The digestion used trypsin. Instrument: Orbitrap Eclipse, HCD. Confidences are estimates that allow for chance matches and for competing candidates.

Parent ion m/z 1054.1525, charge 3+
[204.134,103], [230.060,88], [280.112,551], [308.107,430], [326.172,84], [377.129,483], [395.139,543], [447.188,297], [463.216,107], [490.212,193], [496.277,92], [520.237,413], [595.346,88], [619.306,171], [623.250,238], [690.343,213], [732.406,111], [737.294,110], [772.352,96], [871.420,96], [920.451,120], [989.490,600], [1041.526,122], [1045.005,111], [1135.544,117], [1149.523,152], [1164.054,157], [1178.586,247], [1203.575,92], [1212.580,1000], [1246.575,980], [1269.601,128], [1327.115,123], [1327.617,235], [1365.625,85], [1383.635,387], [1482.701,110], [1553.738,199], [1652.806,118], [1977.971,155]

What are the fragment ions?
y2 +GK 204.13, y5 +GSD 463.22, y6 +G 520.24, y7 +V 619.31, y8 +A 690.34, y10 +MV 920.45, y13 +GGD 1149.52, y14 +P 1246.58, y15 +H 1383.64, y16 +V 1482.70, y17 +A 1553.74, y18 +V 1652.81, y21 +PEV 1977.97, y21 2+ 989.49, y23 2+ +YE 1135.54, y24 2+ +G 1164.05, y25 2+ +P 1212.58, y26 2+ +N 1269.60, y27 2+ +D 1327.12, b2 +C(+57.02)F 308.11, b3 +S 395.14, b5 +ID 623.25, b6 +N 737.29, y15-H2O 1365.63, y22-H2O 2+ 1045.01, y25-H2O 2+ 1203.58, b3-H2O 377.13, b4-H2O 490.21, a2 280.11, int PEV 326.17, int PGYE 447.19, int PEVVA 496.28, int PEVVAV 595.35, y27 2+ isotope 1327.62

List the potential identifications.
C(+57.02)FSIDNPGYEPEVVAVHPGGDMVAVGGSDGK
How sure: 99%

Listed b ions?
b2, b3, b5 and b6.